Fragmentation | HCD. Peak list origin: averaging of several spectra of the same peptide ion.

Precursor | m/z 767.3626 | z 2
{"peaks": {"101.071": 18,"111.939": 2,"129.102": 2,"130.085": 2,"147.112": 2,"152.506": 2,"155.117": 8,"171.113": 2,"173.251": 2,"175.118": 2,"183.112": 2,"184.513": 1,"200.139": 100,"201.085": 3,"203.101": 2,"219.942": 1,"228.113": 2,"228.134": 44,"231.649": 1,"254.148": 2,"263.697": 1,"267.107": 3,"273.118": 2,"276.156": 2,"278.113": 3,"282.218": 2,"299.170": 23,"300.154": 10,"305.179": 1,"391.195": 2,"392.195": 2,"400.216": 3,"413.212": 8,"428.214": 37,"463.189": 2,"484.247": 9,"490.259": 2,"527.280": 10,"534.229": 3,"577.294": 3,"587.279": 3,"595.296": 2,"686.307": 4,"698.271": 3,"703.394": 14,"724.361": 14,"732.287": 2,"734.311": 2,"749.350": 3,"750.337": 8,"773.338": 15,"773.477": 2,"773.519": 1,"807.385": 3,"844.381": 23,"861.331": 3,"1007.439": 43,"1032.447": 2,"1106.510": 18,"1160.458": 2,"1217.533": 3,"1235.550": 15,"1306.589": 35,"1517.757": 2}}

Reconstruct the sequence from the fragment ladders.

The precursor appears at m/z 767.3626 with charge 2+; its neutral mass is 1532.711 Da.

For the y series, read from the C-terminus and start from water plus a proton (19.018):
y1 147.112: +128.094 = K
y2 276.156: +129.044 = E
y3 413.212: +137.056 = H
y4 484.247: +71.035 = A
y6 686.307: +202.060 = possibly A + M, or C + V, or D + S
y7 773.338: +87.031 = S
y8 844.381: +71.043 = A
y9 1007.439: +163.058 = Y
y10 1106.510: +99.071 = V
y11 1235.550: +129.040 = E
y12 1306.589: +71.039 = A
Remainder from the last y ion to MH+: 227.13 = possibly A + R, or L/I + N, or Q + V

Reading the b ions from the N-terminus, with a proton (1.007) as the start:
b2 228.134: +227.127 = possibly A + R, or L/I + N, or Q + V
b3 299.170: +71.036 = A
b4 428.214: +129.044 = E
b5 527.280: +99.066 = V

From these steps alone: {227.127}AEVYAS{202.060}AHEK.

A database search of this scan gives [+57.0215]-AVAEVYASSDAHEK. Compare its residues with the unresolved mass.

227.127 Da is [+57.0215]-AV, whose residues add up to 227.127.
202.060 Da is SD, whose residues add up to 202.059.
Total: 1532.711 Da calculated, 1532.711 Da from the precursor.

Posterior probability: 99%
What each peak is: a2+ 200.139; b2+ 228.134; y9+ 1007.439; b4+ 428.214; y12+ 1306.589; y8+ 844.381; b3+ 299.170; a1+ 101.071; y10+ 1106.510; y7+ 773.338; y11+ 1235.550; internal VAE 300.154; b5+ 527.280; y4+ 484.247; y3+ 413.212; y6+ 686.307; a4+ 400.216; y11-H2O+ 1217.533; internal HE 267.107; internal AE 201.085; y1+ 147.112; internal VA 171.113; y2+ 276.156; b10-H2O+ 1032.447; y1-NH3+ 130.085; y1-H2O+ 129.102